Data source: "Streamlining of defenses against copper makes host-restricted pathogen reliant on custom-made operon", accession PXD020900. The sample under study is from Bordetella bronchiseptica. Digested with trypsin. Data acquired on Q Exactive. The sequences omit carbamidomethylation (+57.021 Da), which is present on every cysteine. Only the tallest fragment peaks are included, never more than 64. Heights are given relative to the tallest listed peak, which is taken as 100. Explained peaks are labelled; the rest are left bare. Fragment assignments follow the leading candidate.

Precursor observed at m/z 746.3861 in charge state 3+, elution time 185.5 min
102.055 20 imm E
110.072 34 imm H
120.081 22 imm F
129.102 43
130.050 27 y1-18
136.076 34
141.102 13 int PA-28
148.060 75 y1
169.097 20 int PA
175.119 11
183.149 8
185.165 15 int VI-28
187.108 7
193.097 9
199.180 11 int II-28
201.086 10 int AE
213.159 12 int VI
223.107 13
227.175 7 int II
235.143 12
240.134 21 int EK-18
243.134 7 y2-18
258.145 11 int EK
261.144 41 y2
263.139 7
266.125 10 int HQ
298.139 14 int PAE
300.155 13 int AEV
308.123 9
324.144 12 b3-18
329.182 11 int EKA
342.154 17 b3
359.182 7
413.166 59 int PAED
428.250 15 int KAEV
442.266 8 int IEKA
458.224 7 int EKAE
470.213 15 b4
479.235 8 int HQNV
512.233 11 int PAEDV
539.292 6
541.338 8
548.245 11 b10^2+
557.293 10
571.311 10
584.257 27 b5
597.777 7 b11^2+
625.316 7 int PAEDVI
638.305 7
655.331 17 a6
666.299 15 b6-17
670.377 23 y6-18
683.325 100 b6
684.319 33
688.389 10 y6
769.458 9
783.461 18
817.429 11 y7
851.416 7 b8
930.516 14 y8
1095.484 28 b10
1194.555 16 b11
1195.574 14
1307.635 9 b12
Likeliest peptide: GFHQNVPAEDVIIEKAEVLE
Confidence: secure
Modifications: none; Intensity explained: 75%; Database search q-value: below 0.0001; Protein's organism: Bordetella bronchiseptica; Measured neutral mass: 2236.136 Da; Residues whose order the peaks leave open: G1-H3, P7-A8, E9-D10, K15-V18